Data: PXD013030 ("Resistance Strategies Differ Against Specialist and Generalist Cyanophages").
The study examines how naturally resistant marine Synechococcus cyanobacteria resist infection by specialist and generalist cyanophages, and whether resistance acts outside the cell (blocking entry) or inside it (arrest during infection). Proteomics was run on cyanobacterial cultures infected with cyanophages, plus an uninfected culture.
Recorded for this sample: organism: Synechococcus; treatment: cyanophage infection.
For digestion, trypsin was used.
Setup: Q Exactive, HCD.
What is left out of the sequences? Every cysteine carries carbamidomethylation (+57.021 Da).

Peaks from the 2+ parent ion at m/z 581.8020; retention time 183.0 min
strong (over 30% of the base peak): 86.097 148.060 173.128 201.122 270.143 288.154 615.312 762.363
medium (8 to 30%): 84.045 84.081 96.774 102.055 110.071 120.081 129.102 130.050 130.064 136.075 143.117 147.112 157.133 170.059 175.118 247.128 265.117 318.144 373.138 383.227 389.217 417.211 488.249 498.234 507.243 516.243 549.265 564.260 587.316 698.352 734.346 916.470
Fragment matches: E-H2O immonium (84.05), L/I immonium (86.10), E immonium (102.06), y1-H2O (130.05), Y immonium (136.08), y1 (148.06), a2 (173.13), b2 (201.12), y2 (247.13), b3-H2O (270.14), b3 (288.15), GPY internal (318.14), b4-H2O (383.23), GPYV internal (417.21), y4 (507.24), PTGPY internal (516.24), y5 (564.26), PTGPYV internal (615.31), y7 (762.36), b9 (916.47)
Likeliest peptide: SLSLPTGPYVE, probability 99%
Calculated monoisotopic mass: 1161.5918 Da
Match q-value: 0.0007
Neutral mass: 1161.589 Da
Peptide ends: one end was not made by the enzyme
Residues whose order the peaks leave open: S1-L2, P5-T6, P8-Y9